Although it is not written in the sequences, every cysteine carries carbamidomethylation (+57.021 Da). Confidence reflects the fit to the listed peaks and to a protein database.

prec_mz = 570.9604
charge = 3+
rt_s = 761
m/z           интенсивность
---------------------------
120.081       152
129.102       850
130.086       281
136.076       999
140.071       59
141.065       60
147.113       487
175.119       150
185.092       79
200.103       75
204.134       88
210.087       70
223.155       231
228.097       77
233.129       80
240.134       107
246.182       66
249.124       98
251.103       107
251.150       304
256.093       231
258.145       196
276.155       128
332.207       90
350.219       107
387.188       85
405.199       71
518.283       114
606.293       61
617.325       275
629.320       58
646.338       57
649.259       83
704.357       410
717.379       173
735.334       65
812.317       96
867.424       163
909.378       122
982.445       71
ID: HLVKEDGSQAQLEEK, 99%
Molecular formula: C72H119N21O27; Mass error: +0.6 ppm; Share of listed intensity explained: 46%; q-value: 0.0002
Assignments:
y1+	147.113
y2+	276.155
y3+	405.199
y4+	518.283
y5+	646.338
y6+	717.379
b2+	251.150
b3+	350.219
y1-H2O+	129.102
y1-NH3+	130.086
y2-H2O+	258.145
y3-H2O+	387.188
y5-NH3+	629.320
b3-H2O+	332.207
a2+	223.155

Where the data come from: The proteins underwent trypsin digestion. The measurements used Q Exactive HF as the mass spectrometer and HCD for fragmentation.